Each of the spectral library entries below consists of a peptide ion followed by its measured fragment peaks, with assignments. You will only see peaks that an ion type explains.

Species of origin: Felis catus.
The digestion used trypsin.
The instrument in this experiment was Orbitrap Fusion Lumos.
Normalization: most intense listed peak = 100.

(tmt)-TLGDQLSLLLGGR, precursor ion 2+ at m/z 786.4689
175.12/42.6 y1
230.17/100.0 tag ion
331.22/22.2 b1
473.33/16.6 a3
616.35/72.1 b4
744.41/27.0 b5
777.46/27.1 parent-H2O^2+
857.49/16.3 b6
926.52/20.0 b7-H2O
944.52/26.1 b7
956.59/56.8 y9
1057.60/25.7 b8
1071.62/19.7 y10
1128.63/24.7 y11
1170.69/20.0 b9
1241.72/45.6 y12
How sure: secure, 99%

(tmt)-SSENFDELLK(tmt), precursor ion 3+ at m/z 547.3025
102.05/9.0 immonium E
120.08/53.9 immonium F
230.17/69.7 tag ion
245.08/6.3 DE internal
376.28/96.8 y1
489.36/100.0 y2
533.28/26.0 b3
602.45/24.6 y3
647.32/60.0 b4
731.50/8.2 y4
794.39/16.4 b5
909.42/47.6 b6
1038.47/43.1 b7
How sure: secure, 99%

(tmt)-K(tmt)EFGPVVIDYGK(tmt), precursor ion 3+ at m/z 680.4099
120.08/5.2 immonium F
136.08/7.4 immonium Y
230.17/37.4 tag ion
294.22/6.2 b1^2+
358.74/12.4 b2^2+
376.28/26.2 y1
432.27/17.9 b3^2+
433.30/27.6 y2
460.78/45.1 b4^2+
509.31/37.8 b5^2+
558.84/100.0 b6^2+
596.36/63.5 y3
608.38/79.5 b7^2+
664.92/18.4 b8^2+
674.40/4.8 parent-H2O^3+
694.36/5.2 y4-NH3
711.39/65.9 y4
716.47/7.8 b2
722.43/53.3 b9^2+
824.47/49.4 y5
835.55/5.1 a3
905.53/4.7 y6-H2O
920.56/16.5 b4
923.54/26.5 y6
1088.68/7.8 a6
1116.68/9.4 b6
1119.66/6.2 y8
1176.68/4.7 y9
1215.74/8.7 b7
How sure: secure, 99%

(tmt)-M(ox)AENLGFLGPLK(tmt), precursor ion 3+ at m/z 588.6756
102.05/5.9 immonium E
120.08/97.9 immonium F
230.17/49.4 tag ion
293.71/25.0 y3^2+
376.28/81.1 y1
448.24/11.8 b2
489.36/43.8 y2
586.41/68.2 y3
627.33/15.9 b4-CH4SO
643.43/100.0 y4
691.33/42.2 b4
756.52/13.6 y5
797.43/36.1 b6-CH4SO
804.41/10.8 b5
861.43/88.6 b6
944.50/29.2 b7-CH4SO
980.51/11.0 a7
1008.50/39.3 b7
How sure: secure, 99%